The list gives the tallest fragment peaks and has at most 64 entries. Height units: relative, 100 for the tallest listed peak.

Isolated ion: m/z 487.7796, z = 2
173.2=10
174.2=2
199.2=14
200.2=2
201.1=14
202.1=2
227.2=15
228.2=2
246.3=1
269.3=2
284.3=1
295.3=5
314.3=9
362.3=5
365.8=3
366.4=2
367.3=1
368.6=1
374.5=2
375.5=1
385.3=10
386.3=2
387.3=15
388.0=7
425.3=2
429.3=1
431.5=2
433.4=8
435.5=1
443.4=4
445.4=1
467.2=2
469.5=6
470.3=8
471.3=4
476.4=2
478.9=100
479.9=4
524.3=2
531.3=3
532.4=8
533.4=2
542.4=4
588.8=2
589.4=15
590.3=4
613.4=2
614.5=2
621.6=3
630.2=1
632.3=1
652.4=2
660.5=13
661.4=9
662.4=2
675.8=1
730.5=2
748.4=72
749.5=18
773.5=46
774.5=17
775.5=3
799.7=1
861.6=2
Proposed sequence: LLSEVANTK
Match confidence: very strong
PTMs: none
Molecular formula: C42H75N11O15
Calculated mass: 973.5444 Da
Share of listed intensity explained: 54%
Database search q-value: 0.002
Interpreted peaks:
199.2: a2
227.2: b2
314.3: b3
362.3: y3
365.8: y7-H2O 2+
433.4: y4
443.4: b4
478.9: parent-H2O 2+
532.4: y5
533.4: y5 iso1
542.4: b5
613.4: b6
661.4: y6
662.4: y6 iso1
748.4: y7
749.5: y7 iso1

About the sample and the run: Species in the dataset: Bathymodiolus thermophilus and Bathymodiolus azoricus. The sample: material: gill tissue. Protease for the digest: trypsin. MS2 resolution: low (0.5 m/z tolerance).